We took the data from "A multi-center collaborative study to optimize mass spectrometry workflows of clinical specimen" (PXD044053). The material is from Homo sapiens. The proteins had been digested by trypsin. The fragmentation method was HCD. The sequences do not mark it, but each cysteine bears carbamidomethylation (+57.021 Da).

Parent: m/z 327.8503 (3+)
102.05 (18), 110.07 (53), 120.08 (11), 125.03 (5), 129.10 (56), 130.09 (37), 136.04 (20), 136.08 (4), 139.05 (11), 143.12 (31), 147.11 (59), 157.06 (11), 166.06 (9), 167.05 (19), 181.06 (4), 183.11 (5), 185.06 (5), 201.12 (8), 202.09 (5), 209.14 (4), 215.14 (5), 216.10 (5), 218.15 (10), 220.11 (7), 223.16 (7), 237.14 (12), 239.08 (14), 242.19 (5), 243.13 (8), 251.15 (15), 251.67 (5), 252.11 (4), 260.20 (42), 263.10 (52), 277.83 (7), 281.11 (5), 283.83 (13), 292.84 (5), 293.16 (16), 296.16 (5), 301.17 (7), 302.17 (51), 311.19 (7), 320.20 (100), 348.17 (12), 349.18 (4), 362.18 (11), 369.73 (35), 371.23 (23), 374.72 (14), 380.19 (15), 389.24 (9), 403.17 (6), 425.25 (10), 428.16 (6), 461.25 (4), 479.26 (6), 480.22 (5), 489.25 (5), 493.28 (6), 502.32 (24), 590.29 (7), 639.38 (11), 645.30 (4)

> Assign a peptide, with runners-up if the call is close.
{"NEVHLEIK": "very high, 99%"}

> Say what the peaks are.
y1 +K: 147.11
y2 +I: 260.20
y3 +E: 389.24
y4 +L: 502.32
y4++: 251.67
y5 +H: 639.38
y5++: 320.20
y6++ +V: 369.73
b4: 480.22
y1-H2O: 129.10
y1-NH3: 130.09
y2-H2O: 242.19
y3-H2O: 371.23
y5-H2O++: 311.19
y7-H2O++: 425.25
a2: 216.10
int. VH-CO: 209.14
int. LE-CO: 215.14
int. HL-CO: 223.16
int. VH: 237.14
int. LE: 243.13
int. HL: 251.15
int. HLE-H2O: 362.18
int. HLE: 380.19
int. EVHL: 479.26
int. HLEI: 493.28
imm E: 102.05
imm H: 110.07

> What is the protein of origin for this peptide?
Neuronal cell adhesion molecule (NRCAM, Q92823), residues 536 to 543.

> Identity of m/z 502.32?
That peak, m/z 502.32, is y4: the last 4 residues (LEIK), charge 1+.

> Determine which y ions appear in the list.
y1, y2, y3, y4, y5 and y6.

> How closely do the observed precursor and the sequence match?
Theory gives m/z 327.8503; the error is then 0.0 ppm.